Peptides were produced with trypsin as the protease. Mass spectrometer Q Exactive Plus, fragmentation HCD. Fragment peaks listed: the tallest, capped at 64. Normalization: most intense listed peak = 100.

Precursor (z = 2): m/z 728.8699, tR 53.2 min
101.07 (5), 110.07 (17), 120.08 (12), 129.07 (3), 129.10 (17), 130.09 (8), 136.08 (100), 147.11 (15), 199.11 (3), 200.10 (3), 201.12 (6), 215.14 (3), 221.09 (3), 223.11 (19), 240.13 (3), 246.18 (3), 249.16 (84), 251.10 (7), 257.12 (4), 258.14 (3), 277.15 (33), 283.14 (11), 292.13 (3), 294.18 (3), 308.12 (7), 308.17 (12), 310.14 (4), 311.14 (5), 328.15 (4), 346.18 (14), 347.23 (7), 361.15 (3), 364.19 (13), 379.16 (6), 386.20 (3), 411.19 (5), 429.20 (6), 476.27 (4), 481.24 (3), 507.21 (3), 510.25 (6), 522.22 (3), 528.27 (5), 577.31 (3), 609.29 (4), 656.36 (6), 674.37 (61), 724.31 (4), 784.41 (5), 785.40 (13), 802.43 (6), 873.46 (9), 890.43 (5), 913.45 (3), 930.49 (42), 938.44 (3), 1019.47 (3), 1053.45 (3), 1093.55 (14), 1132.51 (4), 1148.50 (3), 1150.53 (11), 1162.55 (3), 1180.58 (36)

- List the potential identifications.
  YLSYGAQPTETVK
Estimated confidence: secure, 99%

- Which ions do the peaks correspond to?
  [(101.07, "imm. Q"), (129.07, "int(GA)"), (129.10, "y1-H2O"), (130.09, "y1-NH3"), (136.08, "imm. Y"), (147.11, "y1"), (199.11, "int(PT)"), (200.10, "int(AQ)"), (201.12, "int(LS)"), (221.09, "int(YG)"), (223.11, "int(SY-CO)"), (246.18, "y2"), (249.16, "a2"), (251.10, "int(SY)"), (257.12, "int(GAQ)"), (277.15, "b2"), (292.13, "int(YGA)"), (308.12, "int(SYG)"), (310.14, "int(PTE-H2O)"), (328.15, "int(PTE)"), (346.18, "b3-H2O"), (347.23, "y3"), (364.19, "b3"), (379.16, "int(SYGA)"), (429.20, "int(PTET)"), (476.27, "y4"), (528.27, "int(PTETV)"), (577.31, "y5"), (656.36, "y6-H2O"), (674.37, "y6"), (784.41, "y7-H2O"), (785.40, "y7-NH3"), (802.43, "y7"), (873.46, "y8"), (930.49, "y9"), (1093.55, "y10"), (1180.58, "y11")]

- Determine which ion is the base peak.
  The peak at m/z 136.08 is assigned to imm. Y, which represents the immonium ion of tyrosine.

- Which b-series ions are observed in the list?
  b2 and b3.

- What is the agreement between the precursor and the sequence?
  Error in ppm: +0.5 (calculated m/z 728.8696).